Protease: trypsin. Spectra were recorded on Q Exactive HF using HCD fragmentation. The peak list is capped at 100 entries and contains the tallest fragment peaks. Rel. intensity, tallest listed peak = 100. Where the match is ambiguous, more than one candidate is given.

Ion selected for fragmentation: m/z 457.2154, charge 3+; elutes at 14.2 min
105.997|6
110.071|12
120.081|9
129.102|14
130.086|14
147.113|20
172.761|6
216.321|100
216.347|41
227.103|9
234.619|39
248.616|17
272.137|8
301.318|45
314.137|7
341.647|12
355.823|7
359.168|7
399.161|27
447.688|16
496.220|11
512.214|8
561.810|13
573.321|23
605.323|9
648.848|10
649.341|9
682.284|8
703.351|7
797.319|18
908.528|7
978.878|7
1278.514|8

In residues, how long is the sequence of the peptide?
Residue count: 12.

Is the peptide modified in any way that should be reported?
No.

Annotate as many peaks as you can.
147.11 y(1)+; 573.32 y(5)+; 272.14 b(2)+; 359.17 b(3)+; 496.22 b(4)+; 248.62 b(4)++; 682.28 b(6)+; 341.65 b(6)++; 797.32 b(7)+; 399.16 b(7)++; 447.69 b(8)++; 512.21 b(9)++; 129.10 y(1)-H2O+; 130.09 y(1)-NH3+; 314.14 int(PES); 110.07 imm H

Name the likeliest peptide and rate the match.
RDSHADDPESIK
Confidence: 99%

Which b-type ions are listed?
b2, b3, b4, b6, b7, b8 and b9.